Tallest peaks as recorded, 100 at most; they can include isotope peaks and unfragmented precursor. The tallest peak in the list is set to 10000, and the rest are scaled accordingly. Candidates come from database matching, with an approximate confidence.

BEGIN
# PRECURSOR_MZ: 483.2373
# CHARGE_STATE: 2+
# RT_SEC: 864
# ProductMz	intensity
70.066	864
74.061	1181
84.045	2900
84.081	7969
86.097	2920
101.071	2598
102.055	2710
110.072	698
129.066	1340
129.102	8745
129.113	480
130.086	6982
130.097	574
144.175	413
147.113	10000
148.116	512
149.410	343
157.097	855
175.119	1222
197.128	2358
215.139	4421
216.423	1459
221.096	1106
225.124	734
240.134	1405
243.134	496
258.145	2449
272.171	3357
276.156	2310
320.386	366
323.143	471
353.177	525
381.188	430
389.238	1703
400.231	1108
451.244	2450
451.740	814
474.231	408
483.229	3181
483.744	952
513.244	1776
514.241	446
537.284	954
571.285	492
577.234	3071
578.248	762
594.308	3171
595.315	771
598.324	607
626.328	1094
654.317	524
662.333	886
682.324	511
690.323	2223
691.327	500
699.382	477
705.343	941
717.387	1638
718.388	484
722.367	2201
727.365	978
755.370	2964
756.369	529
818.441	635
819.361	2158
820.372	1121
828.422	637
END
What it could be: {"M[+15.9949]TGRDIEK": 0.98}
Mods: oxidation on M1
Formula: C38H68N12O15S
Precursor mass error: -4.9 ppm
Share of listed intensity explained: 60%
Backbone bonds with an ion: 5 of 7
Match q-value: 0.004
Protein match: Annexin A11 (ANXA11, P50995)
Species: Homo sapiens
Observed mass: 964.460 Da
Order taken from the database: G3-D5
Peak assignments: 74.061 imm(T); 84.045 imm(E-18); 84.081 imm(K-17); 86.097 imm(L/I); 102.055 imm(E); 129.102 y1-18; 129.113 imm(R); 130.086 y1-17; 147.113 y1; 148.116 y1 13C; 221.096 a2; 258.145 y2-18; 276.156 y2; 389.238 y3; 474.231 p-18^2+; 513.244 b5-64; 577.234 b5; 626.328 b6-64; 690.323 b6; 691.327 b6 13C; 699.382 y6-18; 717.387 y6; 718.388 y6 13C; 755.370 b7-64; 756.369 b7-64 13C; 818.441 y7; 819.361 b7; 820.372 b7 13C

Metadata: The analysed material came from Homo sapiens. The sample: material: activated CD4+ T cells; clinical group: healthy; extract: anti-V5 immunoprecipitation, in-gel tryptic digest. Enzymatic digestion was performed using trypsin. MS instrument: Q Exactive HF | fragmentation: HCD.